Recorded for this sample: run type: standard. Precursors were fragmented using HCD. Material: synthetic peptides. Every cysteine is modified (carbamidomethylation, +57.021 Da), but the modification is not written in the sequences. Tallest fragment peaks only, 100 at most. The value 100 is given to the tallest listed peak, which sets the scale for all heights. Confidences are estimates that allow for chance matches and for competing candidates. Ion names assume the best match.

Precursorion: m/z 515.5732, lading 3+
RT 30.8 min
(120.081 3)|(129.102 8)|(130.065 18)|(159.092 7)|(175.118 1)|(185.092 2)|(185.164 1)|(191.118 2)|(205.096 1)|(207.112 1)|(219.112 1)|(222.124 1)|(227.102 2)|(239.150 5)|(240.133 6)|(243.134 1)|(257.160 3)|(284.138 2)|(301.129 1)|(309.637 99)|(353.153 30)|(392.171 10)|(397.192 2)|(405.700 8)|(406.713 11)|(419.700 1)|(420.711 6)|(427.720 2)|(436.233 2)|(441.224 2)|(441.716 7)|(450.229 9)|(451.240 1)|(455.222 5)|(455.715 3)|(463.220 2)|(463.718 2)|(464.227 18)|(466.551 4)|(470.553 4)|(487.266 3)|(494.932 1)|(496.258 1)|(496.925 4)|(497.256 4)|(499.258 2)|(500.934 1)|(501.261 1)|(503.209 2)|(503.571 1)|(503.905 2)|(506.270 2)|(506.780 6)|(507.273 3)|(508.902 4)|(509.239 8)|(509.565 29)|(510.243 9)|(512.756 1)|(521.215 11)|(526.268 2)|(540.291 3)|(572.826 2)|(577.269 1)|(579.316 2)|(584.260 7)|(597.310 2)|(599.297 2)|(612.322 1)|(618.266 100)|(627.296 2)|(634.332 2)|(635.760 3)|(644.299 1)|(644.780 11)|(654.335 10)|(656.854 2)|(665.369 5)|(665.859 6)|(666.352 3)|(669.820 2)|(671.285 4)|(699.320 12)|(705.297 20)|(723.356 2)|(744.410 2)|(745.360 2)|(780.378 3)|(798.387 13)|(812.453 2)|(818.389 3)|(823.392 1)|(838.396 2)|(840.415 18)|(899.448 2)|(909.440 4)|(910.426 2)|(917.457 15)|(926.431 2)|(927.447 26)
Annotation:
175.118 → y1
392.171 → y3
521.215 → y4
618.266 → y5
309.637 → y5²⁺
705.297 → y6
353.153 → y6²⁺
503.209 → y9²⁺
644.780 → y11²⁺
257.160 → b2
540.291 → b4
597.310 → b5
654.335 → b6
840.415 → b7
420.711 → b7²⁺
927.447 → b8
464.227 → b8²⁺
512.756 → b9²⁺
577.269 → b10²⁺
239.150 → b2-H2O
240.133 → b2-NH3
120.081 → b2-H2O²⁺
823.392 → b7-NH3
909.440 → b8-H2O
910.426 → b8-NH3
455.222 → b8-H2O²⁺
455.715 → b8-NH3²⁺
899.448 → a8
509.565 → p-H2O³⁺
185.092 → internal-SP
227.102 → internal-PE
284.138 → internal-PW
301.129 → internal-WGG
584.260 → internal-PWGGW
159.092 → imm(W)
Suggested sequence: KQPWGGWSPEGCR
Match probability: 99%
Mods: only the fixed ones
Molecular formula: C68H97N21O19S
Error: -0.8 ppm
Explained intensity: 65%
Observed mass: 1543.698 Da
Order taken from the database: K1-Q2, P3-W4, G11-C12